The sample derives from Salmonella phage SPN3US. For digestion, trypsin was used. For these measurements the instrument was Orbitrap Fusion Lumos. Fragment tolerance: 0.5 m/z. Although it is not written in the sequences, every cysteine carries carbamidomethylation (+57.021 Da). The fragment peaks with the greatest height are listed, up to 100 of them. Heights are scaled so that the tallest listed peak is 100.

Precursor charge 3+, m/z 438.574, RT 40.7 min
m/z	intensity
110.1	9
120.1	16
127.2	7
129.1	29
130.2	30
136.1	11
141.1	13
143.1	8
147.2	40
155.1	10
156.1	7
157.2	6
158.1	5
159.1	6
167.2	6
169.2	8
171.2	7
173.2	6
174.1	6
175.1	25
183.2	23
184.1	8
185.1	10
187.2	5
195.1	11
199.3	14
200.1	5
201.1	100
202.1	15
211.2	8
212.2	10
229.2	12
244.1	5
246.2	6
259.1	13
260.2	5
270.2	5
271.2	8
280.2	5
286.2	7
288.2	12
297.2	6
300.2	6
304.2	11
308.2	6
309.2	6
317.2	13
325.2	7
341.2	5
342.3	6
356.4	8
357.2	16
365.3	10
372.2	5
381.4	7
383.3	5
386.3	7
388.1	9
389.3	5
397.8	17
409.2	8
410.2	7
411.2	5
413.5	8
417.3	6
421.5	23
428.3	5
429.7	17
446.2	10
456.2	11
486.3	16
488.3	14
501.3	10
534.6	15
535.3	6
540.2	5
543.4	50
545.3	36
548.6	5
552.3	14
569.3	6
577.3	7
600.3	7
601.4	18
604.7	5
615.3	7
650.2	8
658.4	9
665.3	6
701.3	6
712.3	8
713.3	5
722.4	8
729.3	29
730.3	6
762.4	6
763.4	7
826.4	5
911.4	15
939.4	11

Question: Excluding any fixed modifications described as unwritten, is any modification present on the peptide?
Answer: The answer is no.

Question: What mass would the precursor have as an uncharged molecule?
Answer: Applying (m/z − 1.00728) × 3 yields 1312.700 Da.

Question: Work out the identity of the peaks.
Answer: 147.2 -> y1+ +K | 357.2 -> y3+ +PI | 615.3 -> y5+ +EE | 308.2 -> y5++ | 386.3 -> y6++ +R | 229.2 -> b2+ +DL | 129.1 -> y1-H2O+ | 130.2 -> y1-NH3+ | 201.1 -> a2+ | 486.3 -> y4+ or y8++ | 543.4 -> y9++ or b5+

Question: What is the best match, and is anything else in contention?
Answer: DLNSIREEPIK [99%]

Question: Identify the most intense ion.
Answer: The ion a2+ accounts for m/z 201.1: the first 2 residues (DL), charge 1+, minus CO.

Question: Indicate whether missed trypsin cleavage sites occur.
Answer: 1, on the C-terminal side of R6.

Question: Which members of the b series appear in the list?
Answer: b2.

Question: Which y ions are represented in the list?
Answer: y1, y3, y5 and y6.